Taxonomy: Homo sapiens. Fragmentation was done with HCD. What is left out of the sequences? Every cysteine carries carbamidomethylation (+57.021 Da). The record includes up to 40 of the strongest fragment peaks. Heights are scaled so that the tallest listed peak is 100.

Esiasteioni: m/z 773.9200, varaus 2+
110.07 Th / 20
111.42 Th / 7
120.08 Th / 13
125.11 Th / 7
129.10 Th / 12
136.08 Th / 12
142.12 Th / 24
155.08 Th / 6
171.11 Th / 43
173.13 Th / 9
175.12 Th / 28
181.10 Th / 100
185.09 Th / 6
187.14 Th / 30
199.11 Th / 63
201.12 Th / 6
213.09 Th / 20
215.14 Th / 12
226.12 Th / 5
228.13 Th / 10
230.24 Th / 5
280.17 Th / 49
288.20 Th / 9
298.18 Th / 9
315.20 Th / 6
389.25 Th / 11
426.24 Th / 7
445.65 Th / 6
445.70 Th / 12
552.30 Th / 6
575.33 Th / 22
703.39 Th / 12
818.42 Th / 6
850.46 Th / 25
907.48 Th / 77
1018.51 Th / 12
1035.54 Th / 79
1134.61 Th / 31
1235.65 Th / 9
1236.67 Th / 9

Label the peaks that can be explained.
120.08 → imm. F
171.11 → internal TP-CO
173.13 → internal TV-CO
175.12 → y1
181.10 → internal TP-H2O
187.14 → a2
199.11 → internal TP
201.12 → internal TV
215.14 → b2
228.13 → internal VQ
280.17 → internal PTV-H2O
288.20 → y2
298.18 → internal PTV
389.25 → y3
426.24 → internal PTVQ
575.33 → y4
703.39 → y5
850.46 → y6
907.48 → y7
1018.51 → y8-NH3
1035.54 → y8
1134.61 → y9
1235.65 → y10
1236.67 → y10 13C

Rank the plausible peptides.
#1 LTPTVQGFQWTLR (very strong)

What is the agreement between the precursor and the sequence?
Calculated m/z 773.9225 implies an error of -3.2 ppm.